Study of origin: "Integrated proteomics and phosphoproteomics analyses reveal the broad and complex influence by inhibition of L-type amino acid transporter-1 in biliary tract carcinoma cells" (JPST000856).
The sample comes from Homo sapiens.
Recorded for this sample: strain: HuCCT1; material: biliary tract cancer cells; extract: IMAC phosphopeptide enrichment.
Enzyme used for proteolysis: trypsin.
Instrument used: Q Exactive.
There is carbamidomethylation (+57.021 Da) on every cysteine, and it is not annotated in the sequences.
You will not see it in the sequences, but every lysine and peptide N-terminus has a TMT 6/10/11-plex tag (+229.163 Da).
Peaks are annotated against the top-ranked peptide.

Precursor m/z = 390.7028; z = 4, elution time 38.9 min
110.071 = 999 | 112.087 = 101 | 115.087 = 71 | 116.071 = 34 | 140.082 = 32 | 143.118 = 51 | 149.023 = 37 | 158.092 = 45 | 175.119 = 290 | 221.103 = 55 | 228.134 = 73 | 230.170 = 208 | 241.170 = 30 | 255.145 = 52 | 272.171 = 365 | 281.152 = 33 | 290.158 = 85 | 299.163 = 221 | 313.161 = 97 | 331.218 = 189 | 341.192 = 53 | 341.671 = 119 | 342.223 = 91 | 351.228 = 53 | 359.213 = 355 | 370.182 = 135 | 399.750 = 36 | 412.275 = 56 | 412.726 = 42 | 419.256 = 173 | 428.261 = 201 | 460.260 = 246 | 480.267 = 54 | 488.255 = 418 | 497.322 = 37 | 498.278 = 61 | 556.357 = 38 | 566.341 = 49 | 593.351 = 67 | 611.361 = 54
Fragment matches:
mz,ion
175.119,y1 +R
272.171,y2 +P
359.213,b1 +E
488.255,b2 +E
313.161,b3²⁺ +H
341.671,b4²⁺ +G
370.182,b5²⁺ +G
158.092,y1-NH3
255.145,y2-NH3
341.192,y3-H3PO4
419.256,y8-H3PO4²⁺
331.218,a1
460.260,a2
228.134,internal GGL
110.071,imm H
112.087,imm R-NH3
230.170,cleaved tag
First choice: EEHGGLIRS(+79.97)PR (prob. 0.99)
Modified residues: phosphorylation on S9 | Calculated mass: 1558.7820 Da | Error: +0.1 ppm | Intensity explained: 72% | Backbone bonds with an ion: 7 of 10 | Source protein: Splicing factor U2AF 65 kDa subunit (U2AF2, P26368) | Organism: Homo sapiens | Residues whose order the peaks leave open: L6-S9